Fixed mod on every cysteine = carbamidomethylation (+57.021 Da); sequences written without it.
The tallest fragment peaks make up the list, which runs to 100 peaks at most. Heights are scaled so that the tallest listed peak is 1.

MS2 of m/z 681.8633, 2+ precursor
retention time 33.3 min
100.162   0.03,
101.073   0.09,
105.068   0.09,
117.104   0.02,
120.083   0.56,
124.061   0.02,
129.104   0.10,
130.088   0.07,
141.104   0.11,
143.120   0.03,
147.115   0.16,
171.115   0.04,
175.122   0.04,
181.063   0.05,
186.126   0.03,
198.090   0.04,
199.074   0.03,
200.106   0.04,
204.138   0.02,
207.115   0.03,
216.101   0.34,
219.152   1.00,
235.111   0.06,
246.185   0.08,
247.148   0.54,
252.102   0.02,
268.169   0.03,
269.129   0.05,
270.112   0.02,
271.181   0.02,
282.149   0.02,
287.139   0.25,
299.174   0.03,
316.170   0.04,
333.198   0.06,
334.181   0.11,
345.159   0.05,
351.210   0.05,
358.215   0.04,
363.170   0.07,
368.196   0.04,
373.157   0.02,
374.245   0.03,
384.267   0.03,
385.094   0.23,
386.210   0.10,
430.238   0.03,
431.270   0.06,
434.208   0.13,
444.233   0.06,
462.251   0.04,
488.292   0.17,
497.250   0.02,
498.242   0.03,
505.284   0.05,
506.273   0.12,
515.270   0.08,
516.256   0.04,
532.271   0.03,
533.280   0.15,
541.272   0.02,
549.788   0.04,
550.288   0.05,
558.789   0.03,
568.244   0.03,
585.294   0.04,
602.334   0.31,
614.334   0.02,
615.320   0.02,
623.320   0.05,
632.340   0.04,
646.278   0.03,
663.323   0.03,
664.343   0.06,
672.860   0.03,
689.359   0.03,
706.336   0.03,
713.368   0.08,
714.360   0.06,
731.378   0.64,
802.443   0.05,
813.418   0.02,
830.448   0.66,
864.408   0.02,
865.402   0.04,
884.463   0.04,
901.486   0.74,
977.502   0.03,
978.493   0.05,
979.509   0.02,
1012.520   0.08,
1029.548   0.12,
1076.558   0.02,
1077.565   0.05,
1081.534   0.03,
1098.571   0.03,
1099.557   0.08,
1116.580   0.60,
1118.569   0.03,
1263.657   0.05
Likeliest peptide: VFSQAVENGGQVK - 99%
Modified residues: none | Calculated monoisotopic mass: 1361.6939 Da | Bonds covered: 12 of 12 | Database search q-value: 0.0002 | Protein: Aspartate--tRNA ligase (aspS, A0A1D2K775) | Observed mass: 1361.712 Da | Residues the ladder does not order: none
Assignments: 147.115 [y1], 246.185 [y2], 374.245 [y3], 431.270 [y4], 488.292 [y5], 602.334 [y6], 731.378 [y7], 830.448 [y8], 901.486 [y9], 1029.548 [y10], 1116.580 [y11], 558.789 [y11(2+)], 1263.657 [y12], 247.148 [b2], 334.181 [b3], 533.280 [b5], 129.104 [y1-H2O], 130.088 [y1-NH3], 713.368 [y7-H2O], 813.418 [y8-NH3], 884.463 [y9-NH3], 1012.520 [y10-NH3], 506.273 [y10-H2O(2+)], 1098.571 [y11-H2O], 1099.557 [y11-NH3], 549.788 [y11-H2O(2+)], 623.320 [y12-H2O(2+)], 316.170 [b3-H2O], 444.233 [b4-H2O], 516.256 [b5-NH3], 614.334 [b6-H2O], 615.320 [b6-NH3], 219.152 [a2], 505.284 [a5], 672.860 [p-H2O(2+)], 143.120 [AV-CO internal], 171.115 [AV internal], 198.090 [SQ-H2O internal], 200.106 [QA internal], 207.115 [FS-CO internal], 216.101 [SQ internal], 235.111 [FS internal], 269.129 [SQA-H2O internal], 287.139 [SQA internal], 299.174 [QAV internal], 345.159 [FSQ-H2O internal], 363.170 [FSQ internal], 386.210 [SQAV internal], 434.208 [FSQA internal], 101.073 [Imm-Q], 120.083 [Imm-F], 550.288 [y11-H2O(2+) iso1]

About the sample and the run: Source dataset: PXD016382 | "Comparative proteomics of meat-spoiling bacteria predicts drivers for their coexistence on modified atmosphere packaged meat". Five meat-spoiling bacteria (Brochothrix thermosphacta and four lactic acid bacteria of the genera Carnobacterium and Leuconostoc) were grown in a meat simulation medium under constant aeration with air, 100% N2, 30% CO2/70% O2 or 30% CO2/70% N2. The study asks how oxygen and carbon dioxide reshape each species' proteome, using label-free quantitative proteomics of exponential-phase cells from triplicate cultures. Sample details: material: bacterial cells; medium: meat simulation medium; time: exponential growth phase. Peptides were generated by digestion with trypsin. Note that the data were acquired on Q Exactive HF-X with HCD fragmentation.